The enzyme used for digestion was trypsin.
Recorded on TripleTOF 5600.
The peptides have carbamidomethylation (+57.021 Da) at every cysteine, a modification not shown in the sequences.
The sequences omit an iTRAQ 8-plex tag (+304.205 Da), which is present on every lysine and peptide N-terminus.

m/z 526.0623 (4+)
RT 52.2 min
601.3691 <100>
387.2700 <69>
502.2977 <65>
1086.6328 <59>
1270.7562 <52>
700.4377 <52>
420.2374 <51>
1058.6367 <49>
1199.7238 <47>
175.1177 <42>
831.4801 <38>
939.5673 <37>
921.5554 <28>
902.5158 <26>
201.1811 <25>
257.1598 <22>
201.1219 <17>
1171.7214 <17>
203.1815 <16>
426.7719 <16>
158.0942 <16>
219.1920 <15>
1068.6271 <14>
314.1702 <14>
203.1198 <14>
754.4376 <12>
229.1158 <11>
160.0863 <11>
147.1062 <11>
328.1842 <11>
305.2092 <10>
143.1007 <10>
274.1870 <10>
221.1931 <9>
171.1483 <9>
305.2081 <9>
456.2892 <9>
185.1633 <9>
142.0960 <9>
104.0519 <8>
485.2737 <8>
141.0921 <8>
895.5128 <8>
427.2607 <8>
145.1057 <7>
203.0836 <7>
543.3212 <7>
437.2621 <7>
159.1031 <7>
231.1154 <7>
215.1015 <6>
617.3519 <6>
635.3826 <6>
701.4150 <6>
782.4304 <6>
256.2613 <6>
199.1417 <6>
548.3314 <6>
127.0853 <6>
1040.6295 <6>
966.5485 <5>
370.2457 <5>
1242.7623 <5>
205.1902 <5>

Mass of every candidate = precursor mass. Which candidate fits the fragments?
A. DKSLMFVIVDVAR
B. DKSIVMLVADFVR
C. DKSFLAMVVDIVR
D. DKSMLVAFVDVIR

Which one? C, DKSFLAMVVDIVR.

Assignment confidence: very strong, 99%
Peaks accounted for:
y5	601.3691
y3	387.2700
y4	502.2977
b4	1086.6328
b6	1270.7562
y6	700.4377
b1	420.2374
a4	1058.6367
b5	1199.7238
y1	175.1177
y7	831.4801
b3	939.5673
b3-H2O	921.5554
y8	902.5158
y2-NH3	257.1598
int(DI-CO)	201.1219
a5	1171.7214
b2++	426.7719
y1-NH3	158.0942
b4-H2O	1068.6271
int(VVD)	314.1702
int(MV-CO)	203.1198
int(DI)	229.1158
int(VDI)	328.1842
y2	274.1870
int(VV-CO)	171.1483
imm. M	104.0519
y4-NH3	485.2737
int(AM)	203.0836
int(MV)	231.1154
int(VD)	215.1015
b7++	701.4150
int(VV)	199.1417
y3-NH3	370.2457
a6	1242.7623